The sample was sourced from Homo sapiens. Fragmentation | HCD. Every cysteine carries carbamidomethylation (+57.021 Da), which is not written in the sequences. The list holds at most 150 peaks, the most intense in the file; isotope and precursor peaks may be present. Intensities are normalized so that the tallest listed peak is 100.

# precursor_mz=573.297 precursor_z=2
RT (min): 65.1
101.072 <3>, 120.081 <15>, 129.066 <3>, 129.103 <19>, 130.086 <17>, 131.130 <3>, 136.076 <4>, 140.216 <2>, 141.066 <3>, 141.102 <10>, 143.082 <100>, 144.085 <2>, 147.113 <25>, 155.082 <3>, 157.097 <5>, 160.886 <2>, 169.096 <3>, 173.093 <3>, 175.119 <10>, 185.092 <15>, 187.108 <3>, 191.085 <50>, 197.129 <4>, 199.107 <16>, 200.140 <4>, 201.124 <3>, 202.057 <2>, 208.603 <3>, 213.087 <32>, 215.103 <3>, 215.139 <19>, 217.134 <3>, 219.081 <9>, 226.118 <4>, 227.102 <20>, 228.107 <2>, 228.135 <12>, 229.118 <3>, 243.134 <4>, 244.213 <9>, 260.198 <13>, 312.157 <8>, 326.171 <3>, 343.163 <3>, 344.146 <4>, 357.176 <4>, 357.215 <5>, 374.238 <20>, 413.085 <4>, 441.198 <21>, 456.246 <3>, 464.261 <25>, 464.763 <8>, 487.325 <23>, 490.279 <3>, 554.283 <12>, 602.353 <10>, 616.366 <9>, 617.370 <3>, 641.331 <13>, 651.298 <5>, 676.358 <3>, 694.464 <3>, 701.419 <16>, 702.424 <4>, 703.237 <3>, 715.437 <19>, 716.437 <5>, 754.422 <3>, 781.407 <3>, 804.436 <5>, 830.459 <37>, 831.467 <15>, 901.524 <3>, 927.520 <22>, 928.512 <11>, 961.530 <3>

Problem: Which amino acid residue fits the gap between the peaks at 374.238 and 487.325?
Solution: Difference 113.087, in line with leucine or isoleucine (L/I) (residue mass 113.084).

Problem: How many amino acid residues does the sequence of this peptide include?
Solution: Peptide length = 10 residues.

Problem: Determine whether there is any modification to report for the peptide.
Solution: None.

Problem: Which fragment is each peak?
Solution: 147.113: y1 +K, 260.198: y2 +L, 374.238: y3 +N, 487.325: y4 +L, 616.366: y5 +E, 715.437: y6 +V, 830.459: y7 +D, 927.520: y8 +P, 464.261: y8++, 219.081: b2 +SM, 129.103: y1-H2O, 130.086: y1-NH3, 357.215: y3-NH3, 191.085: a2, 312.157: internal PDV, 344.146: internal DVE, 357.176: internal ELN, 441.198: internal PDVE, 456.246: internal VELN, 554.283: internal PDVEL, 464.763: y8++ isotope, 617.370: y5 isotope, 716.437: y6 isotope, 831.467: y7 isotope

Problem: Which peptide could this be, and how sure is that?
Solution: SMPDVELNLK (99%)

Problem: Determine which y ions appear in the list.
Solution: y1, y2, y3, y4, y5, y6, y7 and y8.